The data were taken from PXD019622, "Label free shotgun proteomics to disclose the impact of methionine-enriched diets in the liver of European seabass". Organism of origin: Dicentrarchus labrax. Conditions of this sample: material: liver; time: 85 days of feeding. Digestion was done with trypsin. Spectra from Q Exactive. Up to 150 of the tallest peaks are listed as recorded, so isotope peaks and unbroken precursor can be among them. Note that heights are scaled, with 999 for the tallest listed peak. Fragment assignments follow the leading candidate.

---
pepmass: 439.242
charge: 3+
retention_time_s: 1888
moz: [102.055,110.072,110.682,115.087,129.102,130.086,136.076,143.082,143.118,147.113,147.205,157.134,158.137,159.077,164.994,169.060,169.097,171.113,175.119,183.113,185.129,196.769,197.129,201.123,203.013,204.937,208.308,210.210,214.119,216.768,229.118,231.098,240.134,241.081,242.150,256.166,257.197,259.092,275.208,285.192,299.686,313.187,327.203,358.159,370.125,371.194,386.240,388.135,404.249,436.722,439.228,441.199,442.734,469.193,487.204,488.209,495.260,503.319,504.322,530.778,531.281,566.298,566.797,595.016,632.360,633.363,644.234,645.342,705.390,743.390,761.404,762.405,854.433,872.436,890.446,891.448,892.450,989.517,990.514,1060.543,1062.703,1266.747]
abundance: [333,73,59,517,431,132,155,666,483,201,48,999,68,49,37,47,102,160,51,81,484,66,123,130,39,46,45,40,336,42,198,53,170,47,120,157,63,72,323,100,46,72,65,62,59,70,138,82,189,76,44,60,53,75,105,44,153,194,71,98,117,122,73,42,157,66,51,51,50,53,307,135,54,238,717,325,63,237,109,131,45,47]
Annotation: y1+ 147.113; y2+ 275.208; y3+ 404.249; y4+ 503.319; y5+ 632.360; y6+ 761.404; y7+ 890.446; y8+ 989.517; y8++ 495.260; y9+ 1060.543; y9++ 530.778; y10++ 566.298; b2+ 185.129; b3+ 256.166; b4+ 327.203; y1-H2O+ 129.102; y1-NH3+ 130.086; y2-H2O+ 257.197; y3-H2O+ 386.240; y6-H2O+ 743.390; y7-H2O+ 872.436; y7-H2O++ 436.722; a2+ 157.134; int AA-CO 115.087; int AA 143.082; int AV-CO 143.118; int AV 171.113; int VE-CO 201.123; int AAA 214.119; int VE 229.118; int EE-CO 231.098; int EE-H2O 241.081; int AAV 242.150; int EE 259.092; int AAAV 313.187; int VEE 358.159; int EEE-H2O 370.125; int AAVE 371.194; int EEE 388.135; int VEEE 487.204; imm. E 102.055; a2+ isotope 158.137; int VEEE isotope 488.209; y4+ isotope 504.322; y9++ isotope 531.281; y10++ isotope 566.797; y5+ isotope 633.363; y6+ isotope 762.405; y7+ isotope 891.448; y7+ 2nd isotope 892.450; y8+ isotope 990.514
What it could be:
- LAAAVEEEVEKK (99%)
Modifications: none; Bonds covered: 10 of 11; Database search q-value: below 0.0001